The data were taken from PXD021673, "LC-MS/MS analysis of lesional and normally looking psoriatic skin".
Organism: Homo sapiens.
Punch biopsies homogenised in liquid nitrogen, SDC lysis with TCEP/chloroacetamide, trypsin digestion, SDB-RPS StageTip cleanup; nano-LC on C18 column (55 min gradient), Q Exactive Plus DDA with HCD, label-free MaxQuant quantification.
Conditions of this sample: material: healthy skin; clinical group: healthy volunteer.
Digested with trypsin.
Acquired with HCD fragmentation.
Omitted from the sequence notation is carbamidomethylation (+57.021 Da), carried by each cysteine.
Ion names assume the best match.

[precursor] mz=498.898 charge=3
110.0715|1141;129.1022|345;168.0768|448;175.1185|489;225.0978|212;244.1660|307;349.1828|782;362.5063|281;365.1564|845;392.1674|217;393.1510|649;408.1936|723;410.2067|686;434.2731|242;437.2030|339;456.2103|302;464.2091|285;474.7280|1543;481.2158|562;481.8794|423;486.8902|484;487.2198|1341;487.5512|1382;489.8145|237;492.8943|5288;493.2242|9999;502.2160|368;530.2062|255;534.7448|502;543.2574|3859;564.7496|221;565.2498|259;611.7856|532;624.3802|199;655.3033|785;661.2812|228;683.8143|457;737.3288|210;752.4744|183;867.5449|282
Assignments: [(175.12, "y1 +R"), (349.18, "y3 +SS"), (464.21, "y4 +D"), (410.21, "y7++ +QAR"), (474.73, "y8++ +E"), (543.26, "y9++ +H"), (611.79, "y10++ +H"), (408.19, "y10+++"), (655.30, "y11++ +S"), (437.20, "y11+++"), (683.81, "y12++ +G"), (456.21, "y12+++"), (534.74, "y9-NH3++"), (168.08, "b2-H2O"), (392.17, "b4-H2O"), (393.15, "b4-NH3"), (530.21, "b5-NH3"), (564.75, "b10-H2O++"), (492.89, "prec-H2O+++"), (493.22, "prec-NH3+++"), (225.10, "internal SH"), (110.07, "immonium H"), (565.25, "b10-H2O++ isotope")]
Interpretation: QGSHHEQARDSSR
Confidence in the match: very strong, 99%
Also possible: -
Modified residues: none; Calculated mass: 1493.6720 Da; Cleavages seen: 9 of 12; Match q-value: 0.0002; Source protein: Filaggrin (FLG, P20930); Residues the ladder does not order: Q7-R9